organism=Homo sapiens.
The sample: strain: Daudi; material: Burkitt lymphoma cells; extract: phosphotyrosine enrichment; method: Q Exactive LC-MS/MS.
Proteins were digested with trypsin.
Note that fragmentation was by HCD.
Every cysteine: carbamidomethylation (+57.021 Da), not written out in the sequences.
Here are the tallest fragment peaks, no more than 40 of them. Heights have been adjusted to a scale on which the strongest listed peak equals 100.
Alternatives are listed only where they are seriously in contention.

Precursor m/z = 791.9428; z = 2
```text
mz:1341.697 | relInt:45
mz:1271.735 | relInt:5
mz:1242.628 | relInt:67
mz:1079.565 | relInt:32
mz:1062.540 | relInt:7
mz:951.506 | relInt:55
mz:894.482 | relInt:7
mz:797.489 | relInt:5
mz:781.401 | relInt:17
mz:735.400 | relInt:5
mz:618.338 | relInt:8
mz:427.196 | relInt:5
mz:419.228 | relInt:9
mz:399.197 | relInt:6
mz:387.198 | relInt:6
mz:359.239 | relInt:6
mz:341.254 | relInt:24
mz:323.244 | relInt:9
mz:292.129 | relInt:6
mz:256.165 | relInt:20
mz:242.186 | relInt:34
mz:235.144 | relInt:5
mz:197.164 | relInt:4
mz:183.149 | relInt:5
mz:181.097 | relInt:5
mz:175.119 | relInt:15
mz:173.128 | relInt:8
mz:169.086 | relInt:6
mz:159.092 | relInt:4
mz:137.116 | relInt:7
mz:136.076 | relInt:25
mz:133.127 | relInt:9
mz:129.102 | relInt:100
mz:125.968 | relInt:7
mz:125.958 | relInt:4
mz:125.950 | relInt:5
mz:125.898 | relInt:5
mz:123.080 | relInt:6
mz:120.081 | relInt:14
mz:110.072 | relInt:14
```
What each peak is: 175.12: y1 +R | 359.24: y3 +AI | 618.34: y5 +CV | 781.40: y6 +Y | 894.48: y7 +L | 951.51: y8 +G | 1079.57: y9 +Q | 1242.63: y10 +Y | 1341.70: y11 +V | 735.40: y12²⁺ +K | 242.19: b2 +LK | 341.25: b3 +V | 1062.54: y9-NH3 | 323.24: b3-H2O | 292.13: YQ internal | 136.08: Imm-Y
Likeliest peptide: LKVYQGLYCVAIR (confidence 99%)
Modifications: only the fixed ones
Chemical formula: C73H119N19O18S
Calculated mass: 1581.8701 Da
Explained intensity: 58%
Bond coverage: 10 of 12
Species: Homo sapiens
Precursor neutral mass: 1581.871 Da
Order not shown by the fragments: C9-V10, A11-I12